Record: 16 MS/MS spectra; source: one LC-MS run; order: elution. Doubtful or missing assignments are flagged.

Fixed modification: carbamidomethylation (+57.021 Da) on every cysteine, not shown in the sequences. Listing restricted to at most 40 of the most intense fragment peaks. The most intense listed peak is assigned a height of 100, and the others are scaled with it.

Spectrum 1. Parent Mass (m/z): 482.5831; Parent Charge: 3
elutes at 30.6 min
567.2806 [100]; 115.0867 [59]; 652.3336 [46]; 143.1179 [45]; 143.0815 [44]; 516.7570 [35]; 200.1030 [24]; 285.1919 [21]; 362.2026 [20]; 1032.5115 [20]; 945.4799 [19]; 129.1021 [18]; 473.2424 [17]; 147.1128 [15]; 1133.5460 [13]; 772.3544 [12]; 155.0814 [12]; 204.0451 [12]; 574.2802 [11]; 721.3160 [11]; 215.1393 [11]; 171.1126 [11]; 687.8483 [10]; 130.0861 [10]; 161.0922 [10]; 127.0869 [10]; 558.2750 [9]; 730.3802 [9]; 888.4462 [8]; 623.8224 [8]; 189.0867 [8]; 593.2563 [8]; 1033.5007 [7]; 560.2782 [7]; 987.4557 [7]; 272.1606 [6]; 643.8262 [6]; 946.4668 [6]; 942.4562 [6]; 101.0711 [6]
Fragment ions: 101.0711 Q immonium, 115.0867 a2, 129.1021 y1-H2O, 130.0861 y1-NH3, 143.0815 b2, 143.1179 int. GI-CO, 147.1128 y1, 161.0922 int. TS-CO, 171.1126 int. GI, 189.0867 int. TS, 200.1030 b3, 215.1393 int. IT, 272.1606 int. GIT, 362.2026 y3, 473.2424 y9++, 516.7570 y10++, 558.2750 y11-H2O++, 567.2806 y11++, 574.2802 y5, 623.8224 y12++, 643.8262 y13-NH3++, 652.3336 y13++, 687.8483 y14++, 730.3802 y6, 888.4462 y8, 945.4799 y9, 1032.5115 y10, 1133.5460 y11
ID: AAGITSGSARPN[+0.9840]SQK
How sure: 98%
Monoisotopic mass: 1444.7270 Da | Explained intensity: 83% | Cleavages seen: 11 of 14 | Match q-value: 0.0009 | From protein: Large ribosomal subunit protein uL11 (rplK, Q9HWC5) | Precursor neutral mass: 1444.727 Da

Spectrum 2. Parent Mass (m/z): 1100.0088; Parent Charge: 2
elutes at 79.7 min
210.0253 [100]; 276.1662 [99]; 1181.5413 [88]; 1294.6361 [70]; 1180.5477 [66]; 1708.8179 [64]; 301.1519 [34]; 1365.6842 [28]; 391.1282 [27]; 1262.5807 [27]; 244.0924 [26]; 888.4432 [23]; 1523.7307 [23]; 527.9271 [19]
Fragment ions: 244.0924 b3, 276.1662 y2, 391.1282 b4, 1180.5477 y12, 1181.5413 y12 iso1, 1262.5807 b14
ID: DGAM[+15.9949]VGQSAALGSTDSGLTADTR with an M+2 precursor
How sure: 55%
Precursor neutral mass: 2198.003 Da (M+2 peak)

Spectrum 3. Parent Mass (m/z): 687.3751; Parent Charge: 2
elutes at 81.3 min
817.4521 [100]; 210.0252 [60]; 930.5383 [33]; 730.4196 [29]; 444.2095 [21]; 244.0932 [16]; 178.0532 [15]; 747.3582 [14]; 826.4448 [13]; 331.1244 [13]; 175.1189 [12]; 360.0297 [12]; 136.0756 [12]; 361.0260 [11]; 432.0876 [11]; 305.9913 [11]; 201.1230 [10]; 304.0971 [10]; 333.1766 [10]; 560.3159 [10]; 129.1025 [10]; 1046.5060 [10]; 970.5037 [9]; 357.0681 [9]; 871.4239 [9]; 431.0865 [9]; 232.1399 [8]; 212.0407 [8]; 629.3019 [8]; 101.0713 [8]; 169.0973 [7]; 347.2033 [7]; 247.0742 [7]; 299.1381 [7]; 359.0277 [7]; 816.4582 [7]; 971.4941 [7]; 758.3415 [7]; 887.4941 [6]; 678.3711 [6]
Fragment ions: 101.0713 Q immonium, 175.1189 y1, 201.1230 b2, 331.1244 int. SN[+0.9840]Q, 347.2033 y3, 444.2095 b4, 560.3159 y5, 678.3711 precursor-H2O++, 730.4196 y7, 817.4521 y8, 930.5383 y9
ID: LSN[+0.9840]QISGLNVATR
How sure: 90%
Competing matches: LSNQ[+0.9840]ISGLNVATR, probability 5%
Monoisotopic mass: 1372.7310 Da | Explained intensity: 43% | Cleavages seen: 7 of 12 | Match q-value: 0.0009 | From protein: B-type flagellin (fliC, P72151) | Precursor neutral mass: 1372.736 Da

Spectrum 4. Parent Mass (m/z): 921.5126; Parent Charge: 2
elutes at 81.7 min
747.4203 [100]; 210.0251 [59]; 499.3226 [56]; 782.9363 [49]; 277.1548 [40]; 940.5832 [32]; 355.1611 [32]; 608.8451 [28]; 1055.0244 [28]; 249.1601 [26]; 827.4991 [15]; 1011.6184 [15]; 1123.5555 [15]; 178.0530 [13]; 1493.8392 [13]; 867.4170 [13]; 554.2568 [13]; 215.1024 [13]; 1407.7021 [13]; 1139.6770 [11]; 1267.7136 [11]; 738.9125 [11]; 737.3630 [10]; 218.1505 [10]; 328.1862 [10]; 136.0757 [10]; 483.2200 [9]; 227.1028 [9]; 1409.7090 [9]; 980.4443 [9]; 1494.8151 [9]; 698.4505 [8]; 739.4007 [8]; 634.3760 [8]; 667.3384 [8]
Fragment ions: 136.0757 Y immonium, 218.1505 y2, 227.1028 int. PE, 249.1601 a2, 277.1548 b2, 355.1611 int. PEQ, 483.2200 int. PEQQ, 499.3226 y5, 554.2568 int. PEQQA, 634.3760 y12++, 667.3384 int. PEQQAL, 698.4505 y7, 738.9125 y14-NH3++, 747.4203 y14++, 782.9363 y15++, 827.4991 y8, 940.5832 y9, 1011.6184 y10, 1139.6770 y11, 1493.8392 y14
ID: LYAPEQQALEAKPALAK with an M+1 precursor
How sure: 99%
Monoisotopic mass: 1840.0094 Da | Explained intensity: 66% | Cleavages seen: 10 of 16 | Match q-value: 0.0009 | From protein: Alpha-2-macroglobulin homolog (PA4489, Q9HVT2) | Precursor neutral mass: 1841.011 Da (M+1 peak)

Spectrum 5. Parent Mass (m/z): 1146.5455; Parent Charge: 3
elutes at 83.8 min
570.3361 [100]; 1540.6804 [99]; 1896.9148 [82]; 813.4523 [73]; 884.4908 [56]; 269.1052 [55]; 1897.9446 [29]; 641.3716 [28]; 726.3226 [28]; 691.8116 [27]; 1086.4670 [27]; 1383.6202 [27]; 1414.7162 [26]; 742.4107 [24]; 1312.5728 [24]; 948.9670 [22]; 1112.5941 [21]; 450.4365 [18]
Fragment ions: 269.1052 b2, 570.3361 y5, 641.3716 y6, 691.8116 b12++, 726.3226 b13-H2O++, 742.4107 y7, 813.4523 y8, 884.4908 y9, 948.9670 y19++, 1086.4670 b9, 1112.5941 y11, 1312.5728 b25++, 1414.7162 y14, 1540.6804 b14, 1896.9148 y19
ID: MHTDTTRENPQASAPQAADSSQDLAATAPGQLR with an M+1 precursor
How sure: 90%
Monoisotopic mass: 3435.6073 Da | Explained intensity: 90% | Cleavages seen: 11 of 32 | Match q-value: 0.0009 | From protein: Ribonucleoside-diphosphate reductase (nrdA, Q9I4I1) | Precursor neutral mass: 3436.615 Da (M+1 peak)

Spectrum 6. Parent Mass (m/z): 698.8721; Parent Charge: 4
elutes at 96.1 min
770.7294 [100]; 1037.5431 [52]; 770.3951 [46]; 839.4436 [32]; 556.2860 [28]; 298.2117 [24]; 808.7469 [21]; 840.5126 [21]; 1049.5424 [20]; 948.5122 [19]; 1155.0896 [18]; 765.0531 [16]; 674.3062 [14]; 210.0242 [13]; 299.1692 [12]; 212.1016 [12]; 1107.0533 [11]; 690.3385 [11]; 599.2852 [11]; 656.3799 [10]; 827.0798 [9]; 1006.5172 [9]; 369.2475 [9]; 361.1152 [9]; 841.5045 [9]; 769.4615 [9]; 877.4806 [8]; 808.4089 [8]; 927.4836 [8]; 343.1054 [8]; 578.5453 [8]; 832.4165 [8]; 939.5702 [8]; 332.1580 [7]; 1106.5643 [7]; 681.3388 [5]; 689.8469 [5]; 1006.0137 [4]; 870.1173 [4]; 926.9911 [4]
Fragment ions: 298.2117 b3, 299.1692 int. IAN, 369.2475 b4, 656.3799 y5, 769.4615 y6, 808.4089 y21+++, 808.7469 y21+++ iso1, 840.5126 y7, 926.9911 y15++, 939.5702 y8, 1006.0137 y17++, 1006.5172 y17++ iso1, 1049.5424 y18++, 1106.5643 y19++, 1155.0896 y20++
ID: AIIANPNSSAEERWNAQVALQKQPR with an M+1 precursor
How sure: 98%
Monoisotopic mass: 2790.4525 Da | Explained intensity: 29% | Cleavages seen: 11 of 24 | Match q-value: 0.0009 | From protein: Small ribosomal subunit protein uS14 (rpsN, Q9HWE8) | Precursor neutral mass: 2791.459 Da (M+1 peak)

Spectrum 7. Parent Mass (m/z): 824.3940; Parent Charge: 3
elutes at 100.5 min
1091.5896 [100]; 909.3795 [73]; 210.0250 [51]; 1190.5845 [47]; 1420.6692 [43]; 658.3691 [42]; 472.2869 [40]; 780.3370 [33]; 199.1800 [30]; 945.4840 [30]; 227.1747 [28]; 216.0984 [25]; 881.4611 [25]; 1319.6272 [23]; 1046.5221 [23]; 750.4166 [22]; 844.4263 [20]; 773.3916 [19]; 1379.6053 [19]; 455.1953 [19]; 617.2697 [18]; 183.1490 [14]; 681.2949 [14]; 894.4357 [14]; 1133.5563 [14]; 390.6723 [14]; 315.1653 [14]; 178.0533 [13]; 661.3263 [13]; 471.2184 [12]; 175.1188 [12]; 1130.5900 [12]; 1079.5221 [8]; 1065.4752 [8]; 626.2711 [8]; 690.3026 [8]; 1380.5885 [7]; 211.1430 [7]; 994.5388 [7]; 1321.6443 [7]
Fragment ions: 390.6723 b7++, 455.1953 b8++, 471.2184 int. PSGTQ, 617.2697 b12-H2O++, 626.2711 b12++, 681.2949 b13-H2O++, 690.3026 b13++, 750.4166 y6, 780.3370 b7, 881.4611 y7, 894.4357 y16-H2O++, 909.3795 b8, 994.5388 y8, 1091.5896 y9, 1379.6053 b13
ID: RGHNEADEPSGTQPLMYQQIAK with an M+1 precursor
How sure: 85%
Monoisotopic mass: 2469.1707 Da | Explained intensity: 41% | Cleavages seen: 7 of 21 | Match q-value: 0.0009 | From protein: 2-oxoglutarate dehydrogenase E1 component (sucA, Q9I3D3) | Precursor neutral mass: 2470.160 Da (M+1 peak)

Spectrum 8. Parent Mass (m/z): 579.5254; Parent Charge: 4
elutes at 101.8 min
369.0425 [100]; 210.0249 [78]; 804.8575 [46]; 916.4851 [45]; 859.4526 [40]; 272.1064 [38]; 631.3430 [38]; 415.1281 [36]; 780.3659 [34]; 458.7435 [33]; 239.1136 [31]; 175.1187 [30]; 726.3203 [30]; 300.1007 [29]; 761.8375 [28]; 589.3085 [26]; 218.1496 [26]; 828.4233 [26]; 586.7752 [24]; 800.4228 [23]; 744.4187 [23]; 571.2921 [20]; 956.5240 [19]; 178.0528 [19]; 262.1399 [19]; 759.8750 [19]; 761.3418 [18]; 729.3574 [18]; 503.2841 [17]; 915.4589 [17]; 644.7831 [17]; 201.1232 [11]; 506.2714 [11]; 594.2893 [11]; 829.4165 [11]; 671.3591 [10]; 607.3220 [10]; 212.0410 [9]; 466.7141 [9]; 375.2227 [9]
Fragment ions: 175.1187 y1, 239.1136 b2, 506.2714 b5, 586.7752 y9++, 589.3085 b6-H2O, 607.3220 b6, 761.3418 y12++, 761.8375 y12++ iso1, 804.8575 y13++
ID: HTPGITVSAYDTDRNNYYAR with an M+1 precursor
How sure: 85%
Monoisotopic mass: 2313.0774 Da | Explained intensity: 21% | Cleavages seen: 7 of 19 | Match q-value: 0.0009 | From protein: Ferripyoverdine receptor (fpvA, P48632) | Precursor neutral mass: 2314.072 Da (M+1 peak)

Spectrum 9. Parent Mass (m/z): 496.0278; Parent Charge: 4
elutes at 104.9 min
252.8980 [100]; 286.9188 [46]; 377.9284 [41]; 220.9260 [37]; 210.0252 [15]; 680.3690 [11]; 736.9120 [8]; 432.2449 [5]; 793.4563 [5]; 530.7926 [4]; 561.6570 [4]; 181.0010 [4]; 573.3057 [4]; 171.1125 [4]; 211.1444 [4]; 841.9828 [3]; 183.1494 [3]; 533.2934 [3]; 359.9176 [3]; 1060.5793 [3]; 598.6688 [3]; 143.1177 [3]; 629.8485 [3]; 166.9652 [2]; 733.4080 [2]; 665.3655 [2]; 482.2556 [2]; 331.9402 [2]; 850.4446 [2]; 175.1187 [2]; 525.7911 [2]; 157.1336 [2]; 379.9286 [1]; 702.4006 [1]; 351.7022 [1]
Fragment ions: 432.2449 y4, 525.7911 b9++, 533.2934 y5, 665.3655 b12-H2O++, 680.3690 b6, 733.4080 y7
ID: KHETAIVRDPVTVTPSTK with an M+2 precursor
How sure: 85%
Monoisotopic mass: 1978.0847 Da | Explained intensity: 8% | Cleavages seen: 5 of 17 | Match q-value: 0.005 | From protein: Inosine-5'-monophosphate dehydrogenase (guaB, Q9HXM5) | Precursor neutral mass: 1980.082 Da (M+2 peak)

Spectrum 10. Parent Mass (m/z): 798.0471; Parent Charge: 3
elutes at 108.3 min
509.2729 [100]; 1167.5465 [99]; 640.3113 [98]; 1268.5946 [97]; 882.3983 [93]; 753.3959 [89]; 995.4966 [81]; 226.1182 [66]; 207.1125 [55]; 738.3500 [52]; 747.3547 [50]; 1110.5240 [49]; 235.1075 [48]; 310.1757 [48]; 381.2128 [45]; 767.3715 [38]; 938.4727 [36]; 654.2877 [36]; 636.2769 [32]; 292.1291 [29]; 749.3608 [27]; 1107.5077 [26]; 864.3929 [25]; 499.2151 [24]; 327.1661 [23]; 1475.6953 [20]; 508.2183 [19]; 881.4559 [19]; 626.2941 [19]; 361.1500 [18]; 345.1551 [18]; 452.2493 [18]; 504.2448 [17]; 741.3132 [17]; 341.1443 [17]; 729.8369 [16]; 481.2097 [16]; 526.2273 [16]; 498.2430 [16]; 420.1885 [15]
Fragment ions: 452.2493 y4, 738.3500 y15-H2O++, 747.3547 y15++, 882.3983 b7-NH3, 1107.5077 y10-NH3, 1110.5240 b10, 1167.5465 b11, 1268.5946 b12, 1475.6953 y15-H2O
ID: ETRTYFTGGPGTTNGVWDGTFK
How sure: 60%
Precursor neutral mass: 2391.119 Da

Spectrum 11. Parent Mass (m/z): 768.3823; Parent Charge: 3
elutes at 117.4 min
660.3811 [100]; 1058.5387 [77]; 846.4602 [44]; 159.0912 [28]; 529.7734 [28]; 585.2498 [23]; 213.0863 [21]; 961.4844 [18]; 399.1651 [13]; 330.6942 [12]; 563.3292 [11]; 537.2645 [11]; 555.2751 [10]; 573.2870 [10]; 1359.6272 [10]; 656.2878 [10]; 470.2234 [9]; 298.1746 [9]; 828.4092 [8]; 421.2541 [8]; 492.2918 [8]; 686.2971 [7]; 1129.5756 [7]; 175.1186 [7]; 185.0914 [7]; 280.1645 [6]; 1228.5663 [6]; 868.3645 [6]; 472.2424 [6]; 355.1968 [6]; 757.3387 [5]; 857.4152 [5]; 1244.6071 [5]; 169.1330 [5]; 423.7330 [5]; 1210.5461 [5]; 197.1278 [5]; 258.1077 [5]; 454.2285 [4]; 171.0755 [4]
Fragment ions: no ion series assigned
ID: no reliable match
Precursor neutral mass: 2302.125 Da

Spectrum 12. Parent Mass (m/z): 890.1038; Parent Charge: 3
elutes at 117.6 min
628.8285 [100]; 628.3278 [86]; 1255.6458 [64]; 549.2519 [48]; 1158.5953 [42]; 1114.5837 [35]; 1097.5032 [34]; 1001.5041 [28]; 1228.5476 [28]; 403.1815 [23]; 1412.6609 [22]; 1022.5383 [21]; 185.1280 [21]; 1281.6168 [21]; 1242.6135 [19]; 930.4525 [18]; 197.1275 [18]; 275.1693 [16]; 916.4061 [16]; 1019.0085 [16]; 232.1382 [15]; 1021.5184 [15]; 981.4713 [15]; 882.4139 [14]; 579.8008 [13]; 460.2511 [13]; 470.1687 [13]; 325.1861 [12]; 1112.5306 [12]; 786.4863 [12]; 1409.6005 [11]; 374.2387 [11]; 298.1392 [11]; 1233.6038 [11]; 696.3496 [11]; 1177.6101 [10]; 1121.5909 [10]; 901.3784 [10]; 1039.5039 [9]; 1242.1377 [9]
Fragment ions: 185.1280 b2, 275.1693 y3, 325.1861 int. PVQ, 374.2387 y4, 470.1687 int. PPCD, 579.8008 y10++, 628.3278 y11++, 628.8285 y11++ iso1, 696.3496 int. PVQAYH, 786.4863 y7, 1158.5953 y10, 1255.6458 y11, 1281.6168 b12, 1412.6609 b13
ID: LAPVQAYHSAQDMPPCDWLLVGAK with an M+1 precursor
How sure: 90%
Monoisotopic mass: 2666.2985 Da | Explained intensity: 49% | Cleavages seen: 7 of 23 | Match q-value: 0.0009 | From protein: 2-dehydropantoate 2-reductase (PA1752, Q9I2Y5) | Precursor neutral mass: 2667.290 Da (M+1 peak)

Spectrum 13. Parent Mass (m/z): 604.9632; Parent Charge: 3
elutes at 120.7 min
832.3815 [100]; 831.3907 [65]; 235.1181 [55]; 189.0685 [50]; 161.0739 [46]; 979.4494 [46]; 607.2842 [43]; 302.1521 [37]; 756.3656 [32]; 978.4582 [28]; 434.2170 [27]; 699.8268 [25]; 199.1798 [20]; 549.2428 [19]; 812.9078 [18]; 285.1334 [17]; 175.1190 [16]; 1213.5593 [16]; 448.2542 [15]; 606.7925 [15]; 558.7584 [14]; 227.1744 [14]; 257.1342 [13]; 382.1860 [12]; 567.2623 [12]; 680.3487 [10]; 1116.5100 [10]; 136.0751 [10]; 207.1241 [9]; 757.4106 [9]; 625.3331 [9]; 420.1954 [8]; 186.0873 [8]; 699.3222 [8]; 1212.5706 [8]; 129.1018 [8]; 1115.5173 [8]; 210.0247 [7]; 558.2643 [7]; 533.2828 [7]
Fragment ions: 161.0739 a2, 175.1190 y1, 186.0873 int. AN, 189.0685 b2, 199.1798 int. LL-CO, 207.1241 int. PH-CO, 227.1744 int. LL, 235.1181 int. PH, 285.1334 int. HF, 302.1521 b3, 382.1860 int. PHF, 434.2170 y4, 549.2428 y5, 558.7584 y9++, 607.2842 y10++, 680.3487 b7-NH3, 699.8268 y12++, 756.3656 y13++, 812.9078 y14++, 832.3815 y7, 979.4494 y8, 1116.5100 y9, 1213.5593 y10
ID: GMLLANPHFPWN[+0.9840]GAMR
How sure: 98%
Monoisotopic mass: 1811.8600 Da | Explained intensity: 73% | Cleavages seen: 10 of 15 | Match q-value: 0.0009 | From protein: Acyl-homoserine lactone acylase PvdQ (pvdQ, Q9I194) | Precursor neutral mass: 1811.868 Da

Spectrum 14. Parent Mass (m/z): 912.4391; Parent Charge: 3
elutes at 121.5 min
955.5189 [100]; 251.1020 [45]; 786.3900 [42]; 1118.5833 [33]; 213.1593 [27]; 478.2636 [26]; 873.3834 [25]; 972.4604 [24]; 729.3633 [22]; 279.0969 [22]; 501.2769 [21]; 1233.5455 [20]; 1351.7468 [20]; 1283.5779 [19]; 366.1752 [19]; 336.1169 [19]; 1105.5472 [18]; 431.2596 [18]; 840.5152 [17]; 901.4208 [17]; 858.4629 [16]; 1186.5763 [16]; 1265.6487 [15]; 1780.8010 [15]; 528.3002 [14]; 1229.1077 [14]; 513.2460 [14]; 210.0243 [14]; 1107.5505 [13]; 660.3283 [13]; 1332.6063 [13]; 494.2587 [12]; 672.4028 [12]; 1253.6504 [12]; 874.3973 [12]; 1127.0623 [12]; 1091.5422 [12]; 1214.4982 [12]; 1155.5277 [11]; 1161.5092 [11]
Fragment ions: 251.1020 a2, 279.0969 b2, 336.1169 b3, 431.2596 y4, 478.2636 y9++, 672.4028 y6, 858.4629 y8, 873.3834 b7, 955.5189 y9, 1091.5422 y18++, 1118.5833 y10, 1127.0623 y19++, 1155.5277 b10, 1229.1077 y21++, 1265.6487 y11, 1780.8010 b14
ID: DYGFAYRPGQQ[+0.9840]WFYPADLQVQGK
How sure: 45%
Competing matches: DYGFAYRPGQQWFYPADLQVQGK with an M+1 precursor, probability 40%
From protein: phosphoribosylglycinamide formyltransferase 1 (pvdF, Q9I184) | Precursor neutral mass: 2734.295 Da

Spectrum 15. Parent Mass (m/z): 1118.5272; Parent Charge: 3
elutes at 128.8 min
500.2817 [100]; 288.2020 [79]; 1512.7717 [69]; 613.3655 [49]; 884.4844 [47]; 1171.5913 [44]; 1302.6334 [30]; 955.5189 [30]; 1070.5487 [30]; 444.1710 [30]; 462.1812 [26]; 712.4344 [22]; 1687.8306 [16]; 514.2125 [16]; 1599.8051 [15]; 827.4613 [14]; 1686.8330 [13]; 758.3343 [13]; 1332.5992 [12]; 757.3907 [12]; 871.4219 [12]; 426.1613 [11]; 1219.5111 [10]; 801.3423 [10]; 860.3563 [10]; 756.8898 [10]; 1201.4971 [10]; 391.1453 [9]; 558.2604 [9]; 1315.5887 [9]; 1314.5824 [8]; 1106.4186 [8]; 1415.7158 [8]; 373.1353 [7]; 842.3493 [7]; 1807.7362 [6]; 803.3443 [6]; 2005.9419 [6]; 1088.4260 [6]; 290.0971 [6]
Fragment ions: 288.2020 y2, 290.0971 b3, 373.1353 b4-H2O, 391.1453 b4, 444.1710 b5-H2O, 462.1812 b5, 500.2817 y4, 514.2125 int. PDSVD, 558.2604 int. PIMTD, 613.3655 y5, 712.4344 y6, 756.8898 y14++, 757.3907 y14++ iso1, 827.4613 y7, 842.3493 b9-H2O, 860.3563 b9, 884.4844 y8, 955.5189 y9, 1070.5487 y10, 1171.5913 y11, 1302.6334 y12, 1415.7158 y13, 1512.7717 y14, 1599.8051 y15, 1686.8330 y16, 1687.8306 y16 iso1
ID: SSDTAPDSVDM[+15.9949]LICSASSPIMTDAGDVLPDLR with an M+1 precursor
How sure: 90%
Monoisotopic mass: 3351.5156 Da | Explained intensity: 85% | Cleavages seen: 18 of 31 | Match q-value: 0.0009 | From protein: 2-heptyl-4(1H)-quinolone synthase subunit PqsC (pqsC, Q9I4X1) | Precursor neutral mass: 3352.560 Da (M+1 peak)

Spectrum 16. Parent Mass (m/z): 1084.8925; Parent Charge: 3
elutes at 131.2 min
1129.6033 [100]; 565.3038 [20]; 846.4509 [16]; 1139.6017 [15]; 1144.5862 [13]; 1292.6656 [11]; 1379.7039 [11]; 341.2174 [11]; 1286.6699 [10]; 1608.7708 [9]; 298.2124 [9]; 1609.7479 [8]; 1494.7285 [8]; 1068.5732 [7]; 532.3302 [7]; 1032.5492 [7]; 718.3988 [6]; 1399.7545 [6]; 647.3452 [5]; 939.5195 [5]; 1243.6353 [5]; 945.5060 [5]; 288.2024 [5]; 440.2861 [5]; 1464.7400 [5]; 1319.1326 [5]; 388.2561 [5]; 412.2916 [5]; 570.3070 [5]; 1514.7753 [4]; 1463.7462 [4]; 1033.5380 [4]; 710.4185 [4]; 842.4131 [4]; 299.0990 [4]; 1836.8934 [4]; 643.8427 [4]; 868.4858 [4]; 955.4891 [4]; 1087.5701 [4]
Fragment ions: 288.2024 y2, 298.2124 b3, 341.2174 int. IIGG, 532.3302 y4, 647.3452 y5, 710.4185 b8, 718.3988 y6, 846.4509 y7, 868.4858 b10, 939.5195 b11, 945.5060 y8, 1032.5492 y9, 1068.5732 b12, 1139.6017 b13, 1286.6699 b14, 1399.7545 b15, 1514.7753 b16
ID: IAIIGGGQSAAEAFIDLNDSYP[+15.9949]SVQADMILR with an M+1 precursor
How sure: 90%
Monoisotopic mass: 3250.6180 Da | Explained intensity: 34% | Cleavages seen: 16 of 30 | From protein: L-ornithine N(5)-monooxygenase (pvdA, Q51548) | Precursor neutral mass: 3251.656 Da (M+1 peak)

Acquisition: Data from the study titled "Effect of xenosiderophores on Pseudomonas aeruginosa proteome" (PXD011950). Organism: Pseudomonas aeruginosa PAO1. Sample details: strain: PAO1; material: cell lysate; medium: iron-starvation medium. The digestion used trypsin. The measurements were made on Q Exactive.